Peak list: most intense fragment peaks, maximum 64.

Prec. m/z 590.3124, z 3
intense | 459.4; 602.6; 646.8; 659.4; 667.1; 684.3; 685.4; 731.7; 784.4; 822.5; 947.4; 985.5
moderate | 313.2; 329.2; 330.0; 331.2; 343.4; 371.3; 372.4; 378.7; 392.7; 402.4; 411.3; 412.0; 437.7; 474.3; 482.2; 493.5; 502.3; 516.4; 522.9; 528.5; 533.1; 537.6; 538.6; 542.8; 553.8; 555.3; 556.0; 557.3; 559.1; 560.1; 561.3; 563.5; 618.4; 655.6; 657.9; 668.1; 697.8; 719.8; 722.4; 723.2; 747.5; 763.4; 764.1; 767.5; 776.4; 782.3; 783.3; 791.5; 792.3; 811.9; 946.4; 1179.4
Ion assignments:
402.4  y4
459.4  y5 +G
659.4  y7 +SI
822.5  y8 +Y
412.0  y8++
985.5  y9 +Y
493.5  y9++
542.8  y10++ +V
764.1  y14++
557.3  b5
685.4  b6 +Q
784.4  b7 +V
947.4  b8 +Y
474.3  b8++
556.0  b9++ +Y
684.3  b12++ +SIG
719.8  b13++ +A
776.4  b14++ +L
811.9  b15++ +A
646.8  b11-H2O++
313.2  b3-NH3 or y3-H2O
767.5  b14-H2O++ or b7-NH3
Peptide matches: {"(cam)-GQSVQQVYYSIGALAK": "35%"}
Neutral mass: 1767.915 Da

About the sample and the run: Sample species: Mus musculus. Recorded for this sample: material: heart ventricle lysate; treatment: IgG isotype control antibody. Cleaved with trypsin. MS/MS on LTQ Orbitrap Discovery, fragmentation by CID. Low-resolution MS/MS; allow 0.5 m/z on fragment masses.